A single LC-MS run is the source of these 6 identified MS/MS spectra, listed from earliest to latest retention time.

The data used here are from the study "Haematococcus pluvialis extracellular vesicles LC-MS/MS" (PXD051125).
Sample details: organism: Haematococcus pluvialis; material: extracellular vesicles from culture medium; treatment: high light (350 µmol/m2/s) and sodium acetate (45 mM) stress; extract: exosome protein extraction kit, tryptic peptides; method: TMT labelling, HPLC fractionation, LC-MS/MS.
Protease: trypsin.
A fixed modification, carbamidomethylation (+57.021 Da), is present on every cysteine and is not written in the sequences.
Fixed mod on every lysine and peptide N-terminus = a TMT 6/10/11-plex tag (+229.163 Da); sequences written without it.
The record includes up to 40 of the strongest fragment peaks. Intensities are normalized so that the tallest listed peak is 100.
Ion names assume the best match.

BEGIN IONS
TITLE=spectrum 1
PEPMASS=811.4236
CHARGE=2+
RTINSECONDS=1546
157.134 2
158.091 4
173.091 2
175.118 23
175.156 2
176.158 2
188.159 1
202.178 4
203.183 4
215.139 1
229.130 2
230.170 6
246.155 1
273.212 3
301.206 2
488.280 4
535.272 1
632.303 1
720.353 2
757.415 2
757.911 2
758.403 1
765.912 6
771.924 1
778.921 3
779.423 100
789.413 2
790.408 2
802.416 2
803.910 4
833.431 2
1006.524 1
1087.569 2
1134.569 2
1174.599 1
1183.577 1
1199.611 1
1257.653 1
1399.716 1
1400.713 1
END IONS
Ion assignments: 175.118 is y1 +R, 246.155 is y2 +A, 488.280 is y4 +EL, 789.413 is y7 +TAE, 1087.569 is y11, 1174.599 is y12 +S, 301.206 is b1 +A, 535.272 is b3 +M(ox)S, 720.353 is b6 +GGA, 833.431 is b7 +L, 1134.569 is b10 +TAE, 158.091 is y1-17, 229.130 is y2-17, 1199.611 is b11-64, 273.212 is a1, 779.423 is precursor-64^2, 802.416 is precursor-18^2, 230.170 is tag ion
Leading candidate: AM(ox)SGGALTAEELAR 0.99
Elemental formula: C64[13C]4H117N18[15N]O24S
Cleavages seen: 8 of 13
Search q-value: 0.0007
Measured neutral mass: 1620.833 Da

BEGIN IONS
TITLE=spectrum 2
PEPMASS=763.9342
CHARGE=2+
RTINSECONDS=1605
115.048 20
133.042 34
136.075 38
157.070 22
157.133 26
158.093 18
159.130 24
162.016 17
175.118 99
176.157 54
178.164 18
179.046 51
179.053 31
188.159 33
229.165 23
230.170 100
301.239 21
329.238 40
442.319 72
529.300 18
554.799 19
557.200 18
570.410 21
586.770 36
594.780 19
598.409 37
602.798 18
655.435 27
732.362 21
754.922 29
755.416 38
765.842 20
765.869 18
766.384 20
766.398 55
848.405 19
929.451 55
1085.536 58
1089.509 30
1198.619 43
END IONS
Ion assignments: 175.118 is y1 +R, 929.451 is y10, 1085.536 is y12 +GV, 1198.619 is y13 +I, 329.238 is b1 +V, 442.319 is b2 +I, 598.409 is b4 +GV, 655.435 is b5 +G, 158.093 is y1-17, 301.239 is a1, 570.410 is a4, 754.922 is precursor-18^2, 755.416 is precursor-17^2, 230.170 is tag ion
Leading candidate: VIGVGGGGNNALNR 0.90
Elemental formula: C61[13C]4H112N21[15N]O20
Cleavages seen: 5 of 13
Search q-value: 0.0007
Measured neutral mass: 1525.854 Da

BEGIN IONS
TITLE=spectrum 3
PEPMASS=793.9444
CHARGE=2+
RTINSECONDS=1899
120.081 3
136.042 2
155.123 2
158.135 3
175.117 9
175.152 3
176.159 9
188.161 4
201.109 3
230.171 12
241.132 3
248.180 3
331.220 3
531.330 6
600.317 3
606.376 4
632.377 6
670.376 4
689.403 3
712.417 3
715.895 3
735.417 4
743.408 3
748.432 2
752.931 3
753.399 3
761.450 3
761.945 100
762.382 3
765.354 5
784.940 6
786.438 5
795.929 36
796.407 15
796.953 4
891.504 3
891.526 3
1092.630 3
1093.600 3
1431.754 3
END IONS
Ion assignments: 670.376 is y3 +M(ox)FK, 331.220 is b1 +T, 531.330 is b3 +TV, 632.377 is b4 +T, 689.403 is b5 +G, 606.376 is y3-64, 735.417 is y4-64, 891.504 is y6-64, 761.945 is precursor-64^2, 784.940 is precursor-18^2, 120.081 is imm F, 230.171 is tag ion
Leading candidate: TTVTGVEM(ox)FK 0.90
Elemental formula: C65[13C]8H121N13[15N]2O21S
Cleavages seen: 5 of 9
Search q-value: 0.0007
From protein: Elongation factor Tu (HaLaN_12705, A0A699Z199)
Measured neutral mass: 1585.874 Da

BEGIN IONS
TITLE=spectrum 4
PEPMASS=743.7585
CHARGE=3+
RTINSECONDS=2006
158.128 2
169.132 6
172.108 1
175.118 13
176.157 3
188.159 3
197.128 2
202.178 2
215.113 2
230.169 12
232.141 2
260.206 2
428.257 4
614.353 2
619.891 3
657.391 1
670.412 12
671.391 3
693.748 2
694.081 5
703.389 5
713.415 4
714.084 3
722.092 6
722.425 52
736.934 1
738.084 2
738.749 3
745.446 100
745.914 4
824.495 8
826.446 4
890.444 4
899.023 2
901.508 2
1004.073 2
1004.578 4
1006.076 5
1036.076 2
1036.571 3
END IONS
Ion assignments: 175.118 is y1 +R, 232.141 is y2 +G, 428.257 is y4 +PV, 614.353 is y6 +SV, 824.495 is y8 +PL, 619.891 is y10^2 +GK, 670.412 is y11^2 +T, 890.444 is b6, 703.389 is b9^2 +TGK, 901.508 is b13^2, 215.113 is y2-17, 826.446 is b6-64, 722.425 is precursor-64^3, 738.084 is precursor-17^3, 230.169 is tag ion
Leading candidate: GM(ox)EVIDTGKPLSVPVGR 0.90
Elemental formula: C92[13C]8H171N23[15N]2O29S
Cleavages seen: 7 of 16
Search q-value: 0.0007
From protein: ATP synthase subunit beta, chloroplastic (atpB, A0A0S2IDH6)
Measured neutral mass: 2228.254 Da

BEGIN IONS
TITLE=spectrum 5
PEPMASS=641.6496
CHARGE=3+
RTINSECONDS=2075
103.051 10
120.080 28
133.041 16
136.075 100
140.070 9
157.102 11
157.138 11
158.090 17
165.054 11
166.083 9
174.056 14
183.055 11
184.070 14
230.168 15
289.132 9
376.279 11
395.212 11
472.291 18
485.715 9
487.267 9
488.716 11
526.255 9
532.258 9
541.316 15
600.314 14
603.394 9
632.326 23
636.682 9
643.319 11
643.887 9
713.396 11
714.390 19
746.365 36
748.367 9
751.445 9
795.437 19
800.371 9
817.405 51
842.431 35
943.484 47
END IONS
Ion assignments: 600.314 is y5, 713.396 is y6 +L, 842.431 is y7 +E, 943.484 is y8 +T, 472.291 is b2 +EL, 632.326 is b3 +C, 746.365 is b4 +N, 817.405 is b5 +A, 158.090 is y1-17, 800.371 is b5-17, 133.041 is imm C(cam), 136.075 is imm Y, 230.168 is tag ion
Leading candidate: ELCNAYTELNDPVR 0.99
Elemental formula: C79[13C]4H132N21[15N]O28S
Cleavages seen: 8 of 13
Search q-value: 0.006
From protein: Lysine--tRNA ligase (HaLaN_06828, A0A699YQ06)
Measured neutral mass: 1921.927 Da

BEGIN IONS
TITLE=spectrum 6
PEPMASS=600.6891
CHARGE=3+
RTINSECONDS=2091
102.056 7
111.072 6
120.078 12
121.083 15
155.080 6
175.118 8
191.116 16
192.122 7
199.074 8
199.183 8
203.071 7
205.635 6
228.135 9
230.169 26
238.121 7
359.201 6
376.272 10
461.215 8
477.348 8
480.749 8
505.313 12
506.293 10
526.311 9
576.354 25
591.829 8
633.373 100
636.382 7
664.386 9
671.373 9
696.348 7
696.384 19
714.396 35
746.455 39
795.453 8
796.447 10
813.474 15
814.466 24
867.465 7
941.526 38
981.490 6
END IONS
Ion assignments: 376.272 is y1 +K, 505.313 is y2 +E, 576.354 is y3 +A, 633.373 is y4 +G, 746.455 is y5 +L, 526.311 is b3 +QPA, 714.396 is b5 +ST, 813.474 is b6 +V, 941.526 is b7 +Q, 664.386 is y11-18^2, 696.384 is b5-18, 795.453 is b6-18, 796.447 is b6-17, 228.135 is internal-VQ, 102.056 is imm E, 230.169 is tag ion
Leading candidate: QPASTVQILGAEK 0.99
Elemental formula: C74[13C]8H140N18[15N]2O24
Cleavages seen: 9 of 12
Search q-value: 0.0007
From protein: MAR-binding protein (HaLaN_06252, A0A699YV25)
Measured neutral mass: 1799.045 Da